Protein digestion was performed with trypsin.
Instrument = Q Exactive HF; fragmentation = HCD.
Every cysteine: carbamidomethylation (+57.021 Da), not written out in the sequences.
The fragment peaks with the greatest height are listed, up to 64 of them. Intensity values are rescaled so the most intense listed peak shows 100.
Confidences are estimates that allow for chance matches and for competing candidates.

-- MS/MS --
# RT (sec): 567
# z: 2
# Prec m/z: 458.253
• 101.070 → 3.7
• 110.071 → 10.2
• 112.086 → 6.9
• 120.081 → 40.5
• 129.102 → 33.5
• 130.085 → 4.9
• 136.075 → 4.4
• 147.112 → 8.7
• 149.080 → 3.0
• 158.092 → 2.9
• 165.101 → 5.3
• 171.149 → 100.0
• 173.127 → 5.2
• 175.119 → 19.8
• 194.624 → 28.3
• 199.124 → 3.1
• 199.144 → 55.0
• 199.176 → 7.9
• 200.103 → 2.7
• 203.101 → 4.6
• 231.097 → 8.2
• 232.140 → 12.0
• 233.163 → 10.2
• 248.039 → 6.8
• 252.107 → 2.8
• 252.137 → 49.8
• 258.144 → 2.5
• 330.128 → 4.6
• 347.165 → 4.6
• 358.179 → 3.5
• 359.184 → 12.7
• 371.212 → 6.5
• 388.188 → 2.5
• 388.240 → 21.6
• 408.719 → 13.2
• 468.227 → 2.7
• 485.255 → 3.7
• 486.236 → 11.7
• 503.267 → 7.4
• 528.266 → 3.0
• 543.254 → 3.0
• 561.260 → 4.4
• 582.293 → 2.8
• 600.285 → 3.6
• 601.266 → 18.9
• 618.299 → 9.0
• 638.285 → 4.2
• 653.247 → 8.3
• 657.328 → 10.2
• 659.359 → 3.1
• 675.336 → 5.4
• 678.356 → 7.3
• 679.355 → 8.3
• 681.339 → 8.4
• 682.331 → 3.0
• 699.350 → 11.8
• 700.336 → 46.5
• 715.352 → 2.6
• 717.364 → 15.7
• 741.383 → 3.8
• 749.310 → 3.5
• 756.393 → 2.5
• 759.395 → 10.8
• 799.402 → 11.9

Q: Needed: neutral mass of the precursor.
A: The neutral mass is 914.491 Da, from (m/z − 1.00728) × 2.

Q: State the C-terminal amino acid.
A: Arginine [R].

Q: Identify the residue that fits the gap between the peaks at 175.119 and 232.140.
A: Gap 57.021: glycine (G), residue mass 57.021.

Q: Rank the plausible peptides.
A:
#1 VVVDDRGR	99%

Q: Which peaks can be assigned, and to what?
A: 175.119 y1, 232.140 y2, 388.240 y3, 503.267 y4, 252.137 y4^2, 618.299 y5, 717.364 y6, 359.184 y6^2, 408.719 y7^2, 199.144 b2, 528.266 b5, 741.383 b7, 158.092 y1-NH3, 371.212 y3-NH3, 485.255 y4-H2O, 486.236 y4-NH3, 600.285 y5-H2O, 601.266 y5-NH3, 699.350 y6-H2O, 700.336 y6-NH3, 799.402 y7-NH3, 171.149 a2, 330.128 internal VDD, 112.086 imm. R-NH3

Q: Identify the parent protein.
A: Paraspeckle component 1 (Pspc1, Q8R326), residues 186 to 193.

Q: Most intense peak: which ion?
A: The signal at m/z 171.149 is annotated a2: the first 2 residues (VV), charge 1+, minus CO.

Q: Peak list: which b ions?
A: b2, b5 and b7.